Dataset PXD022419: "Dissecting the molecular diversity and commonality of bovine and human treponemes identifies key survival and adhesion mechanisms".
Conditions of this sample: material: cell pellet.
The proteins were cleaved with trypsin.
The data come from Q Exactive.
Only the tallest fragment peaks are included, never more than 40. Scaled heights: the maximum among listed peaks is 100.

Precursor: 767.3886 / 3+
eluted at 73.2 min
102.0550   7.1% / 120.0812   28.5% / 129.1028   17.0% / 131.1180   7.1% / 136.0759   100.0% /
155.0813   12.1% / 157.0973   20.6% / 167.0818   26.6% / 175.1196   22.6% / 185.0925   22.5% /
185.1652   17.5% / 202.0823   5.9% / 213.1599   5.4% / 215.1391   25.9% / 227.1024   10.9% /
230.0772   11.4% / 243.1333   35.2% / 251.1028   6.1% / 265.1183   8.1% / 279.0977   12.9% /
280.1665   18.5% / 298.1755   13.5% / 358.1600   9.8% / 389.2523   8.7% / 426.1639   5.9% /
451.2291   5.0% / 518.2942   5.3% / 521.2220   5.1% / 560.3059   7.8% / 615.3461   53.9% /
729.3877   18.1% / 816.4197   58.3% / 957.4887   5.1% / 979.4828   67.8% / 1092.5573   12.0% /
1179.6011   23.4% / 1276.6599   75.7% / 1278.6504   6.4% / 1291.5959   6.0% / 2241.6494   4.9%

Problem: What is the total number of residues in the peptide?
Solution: Residues: 20.

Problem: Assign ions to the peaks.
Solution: 175.1196 (y1+ +R), 389.2523 (y3+ +LT), 518.2942 (y4+ +E), 615.3461 (y5+ +P), 729.3877 (y6+ +N), 816.4197 (y7+ +S), 979.4828 (y8+ +Y), 1092.5573 (y9+ +L), 1179.6011 (y10+ +S), 1276.6599 (y11+ +P), 243.1333 (b2+ +IE), 215.1391 (a2+), 129.1028 (int(GV-CO)), 157.0973 (int(GV)), 167.0818 (int(PS-H2O)), 185.0925 (int(PS)), 202.0823 (int(SN)), 227.1024 (int(PE)), 251.1028 (int(YS)), 279.0977 (int(DY)), 280.1665 (int(PSL-H2O)), 298.1755 (int(PSL)), 358.1600 (int(EID)), 426.1639 (int(DYF)), 521.2220 (int(EIDY)), 102.0550 (imm. E), 120.0812 (imm. F), 136.0759 (imm. Y)

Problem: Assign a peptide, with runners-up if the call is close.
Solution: IEIDYFSGVPSLYSNPELTR
Confidence in the match: 0.99
Alternatives: none

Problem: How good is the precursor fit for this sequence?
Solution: The calculated m/z is 767.3864, so the error is +2.9 ppm.

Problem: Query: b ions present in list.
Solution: b2.

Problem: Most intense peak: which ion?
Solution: The signal at m/z 136.0759 corresponds to imm. Y, namely the immonium ion of tyrosine.